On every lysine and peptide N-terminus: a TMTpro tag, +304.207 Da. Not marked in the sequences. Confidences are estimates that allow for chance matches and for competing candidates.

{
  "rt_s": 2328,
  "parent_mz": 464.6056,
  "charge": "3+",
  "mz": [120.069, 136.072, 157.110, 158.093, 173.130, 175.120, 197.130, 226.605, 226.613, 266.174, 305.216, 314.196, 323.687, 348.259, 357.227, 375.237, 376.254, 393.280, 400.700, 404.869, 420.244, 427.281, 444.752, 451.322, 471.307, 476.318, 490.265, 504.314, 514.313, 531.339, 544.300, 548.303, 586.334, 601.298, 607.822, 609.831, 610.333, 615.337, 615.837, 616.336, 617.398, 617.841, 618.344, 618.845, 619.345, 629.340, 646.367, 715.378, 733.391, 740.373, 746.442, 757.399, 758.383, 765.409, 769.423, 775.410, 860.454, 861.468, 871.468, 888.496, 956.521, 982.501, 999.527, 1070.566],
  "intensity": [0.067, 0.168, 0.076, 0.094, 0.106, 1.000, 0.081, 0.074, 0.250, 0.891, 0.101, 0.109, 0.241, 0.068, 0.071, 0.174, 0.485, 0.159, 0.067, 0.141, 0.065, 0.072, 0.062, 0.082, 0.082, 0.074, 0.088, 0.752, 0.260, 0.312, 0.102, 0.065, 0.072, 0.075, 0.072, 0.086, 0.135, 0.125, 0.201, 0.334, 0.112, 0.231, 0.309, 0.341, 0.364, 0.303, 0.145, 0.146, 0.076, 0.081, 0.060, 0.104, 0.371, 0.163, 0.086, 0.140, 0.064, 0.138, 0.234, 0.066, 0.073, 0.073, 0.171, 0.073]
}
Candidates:
1. AQIEDSLRR | 0.99
Modified residues: only the fixed ones | Chemical formula: C52[13C]7H103N17[15N]2O19 | Monoisotopic mass: 1390.7853 Da | Precursor error: +6.9 ppm | Matched intensity: 57% | Cleavages seen: 6 of 8 | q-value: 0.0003 | From protein: Coiled-coil domain-containing protein 124 (Ccdc124, Q9D8X2) | Neutral mass: 1390.795 Da | Residues the ladder does not order: S6-R8
Peaks accounted for:
* 175.120 = y1+ +R
* 531.339 = y4+ +SLR
* 266.174 = y4++
* 646.367 = y5+ +D
* 323.687 = y5++
* 775.410 = y6+ +E
* 888.496 = y7+ +I
* 444.752 = y7++
* 376.254 = b1+ +A
* 504.314 = b2+ +Q
* 617.398 = b3+ +I
* 746.442 = b4+ +E
* 861.468 = b5+ +D
* 157.110 = y1-H2O+
* 158.093 = y1-NH3+
* 314.196 = y2-NH3+
* 427.281 = y3-NH3+
* 514.313 = y4-NH3+
* 629.340 = y5-NH3+
* 757.399 = y6-H2O+
* 758.383 = y6-NH3+
* 871.468 = y7-NH3+
* 999.527 = y8-NH3+
* 348.259 = a1+
* 476.318 = a2+
* 357.227 = int. SLR
* 305.216 = tag ion

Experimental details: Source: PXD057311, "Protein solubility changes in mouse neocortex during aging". Sampled organism(s): Mus musculus. The sample: run type: fraction series; material: neocortex; fraction: basic pH fraction 54. Digestion enzyme: trypsin. Setup: Orbitrap Exploris 480, HCD.